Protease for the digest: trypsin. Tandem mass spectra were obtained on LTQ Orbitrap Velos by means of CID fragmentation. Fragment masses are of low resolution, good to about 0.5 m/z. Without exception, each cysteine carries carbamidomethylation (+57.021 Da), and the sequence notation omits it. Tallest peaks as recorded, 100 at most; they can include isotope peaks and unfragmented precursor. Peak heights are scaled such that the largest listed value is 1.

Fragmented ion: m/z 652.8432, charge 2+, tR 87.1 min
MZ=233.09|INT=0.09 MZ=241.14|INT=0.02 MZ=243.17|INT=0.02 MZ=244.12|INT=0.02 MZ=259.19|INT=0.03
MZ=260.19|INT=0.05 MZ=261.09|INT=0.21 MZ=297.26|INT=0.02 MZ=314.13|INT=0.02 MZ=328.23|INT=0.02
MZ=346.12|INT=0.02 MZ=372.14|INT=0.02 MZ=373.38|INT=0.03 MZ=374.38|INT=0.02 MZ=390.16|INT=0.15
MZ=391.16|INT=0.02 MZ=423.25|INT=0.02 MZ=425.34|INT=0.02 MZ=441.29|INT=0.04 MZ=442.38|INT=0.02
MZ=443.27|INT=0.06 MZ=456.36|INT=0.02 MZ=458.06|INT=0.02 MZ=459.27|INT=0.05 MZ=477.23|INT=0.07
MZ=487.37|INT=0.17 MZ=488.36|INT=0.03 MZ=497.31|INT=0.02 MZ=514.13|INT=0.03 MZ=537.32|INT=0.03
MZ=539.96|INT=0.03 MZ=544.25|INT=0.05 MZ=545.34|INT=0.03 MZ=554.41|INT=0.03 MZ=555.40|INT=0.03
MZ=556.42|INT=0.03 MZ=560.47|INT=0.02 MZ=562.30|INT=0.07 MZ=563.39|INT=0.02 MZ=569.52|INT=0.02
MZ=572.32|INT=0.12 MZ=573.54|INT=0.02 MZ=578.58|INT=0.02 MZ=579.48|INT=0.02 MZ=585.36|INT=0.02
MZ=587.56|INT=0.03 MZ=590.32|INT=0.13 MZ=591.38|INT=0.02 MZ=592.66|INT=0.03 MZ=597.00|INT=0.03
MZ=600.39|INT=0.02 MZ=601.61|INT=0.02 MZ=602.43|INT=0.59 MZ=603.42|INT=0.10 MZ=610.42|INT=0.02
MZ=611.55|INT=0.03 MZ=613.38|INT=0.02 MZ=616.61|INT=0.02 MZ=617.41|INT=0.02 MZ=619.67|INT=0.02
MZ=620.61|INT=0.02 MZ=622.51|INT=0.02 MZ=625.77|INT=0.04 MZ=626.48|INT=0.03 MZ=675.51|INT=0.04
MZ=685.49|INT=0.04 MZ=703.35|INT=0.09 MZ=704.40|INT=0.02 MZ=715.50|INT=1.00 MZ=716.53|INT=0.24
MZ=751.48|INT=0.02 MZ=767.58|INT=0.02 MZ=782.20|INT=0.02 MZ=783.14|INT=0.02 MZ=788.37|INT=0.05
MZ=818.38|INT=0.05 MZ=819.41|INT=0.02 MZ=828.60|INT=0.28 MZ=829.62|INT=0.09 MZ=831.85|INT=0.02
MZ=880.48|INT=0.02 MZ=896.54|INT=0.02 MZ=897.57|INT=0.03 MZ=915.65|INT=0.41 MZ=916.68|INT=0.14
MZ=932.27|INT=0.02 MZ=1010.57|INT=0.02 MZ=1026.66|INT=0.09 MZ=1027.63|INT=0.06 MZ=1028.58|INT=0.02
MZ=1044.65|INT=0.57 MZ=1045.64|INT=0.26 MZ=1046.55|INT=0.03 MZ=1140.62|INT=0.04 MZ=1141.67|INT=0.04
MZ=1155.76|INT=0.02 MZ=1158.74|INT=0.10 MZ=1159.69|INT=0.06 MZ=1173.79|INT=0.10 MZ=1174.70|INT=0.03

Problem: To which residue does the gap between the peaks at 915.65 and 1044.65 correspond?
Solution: That is a gap of 129.00, so it matches glutamate (E) (residue mass 129.04).

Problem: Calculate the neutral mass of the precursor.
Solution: First m/z − 1.00728, then × 2: 1303.672 Da.

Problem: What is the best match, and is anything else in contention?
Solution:
  MEESLLDNIIK (high)

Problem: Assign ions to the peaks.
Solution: a2 233.09 | b2-H2O 243.17 | y2 260.19 | b2 261.09 | y3 373.38 | b3 390.16 | b3 iso1 391.16 | b4-H2O 459.27 | b4 477.23 | y4 487.37 | y4 iso1 488.36 | a5 562.30 | b5-H2O 572.32 | b5 590.32 | b5 iso1 591.38 | y5 602.43 | y5 iso1 603.42 | b6 703.35 | b6 iso1 704.40 | y6 715.50 | y6 iso1 716.53 | b7 818.38 | b7 iso1 819.41 | y7 828.60 | y7 iso1 829.62 | y8-H2O 897.57 | y8 915.65 | y8 iso1 916.68 | y9-H2O 1026.66 | y9 1044.65 | b10-H2O 1140.62 | b10 1158.74 | b10 iso1 1159.69 | y10 1173.79 | y10 iso1 1174.70

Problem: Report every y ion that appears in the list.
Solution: y2, y3, y4, y5, y6, y7, y8, y9 and y10.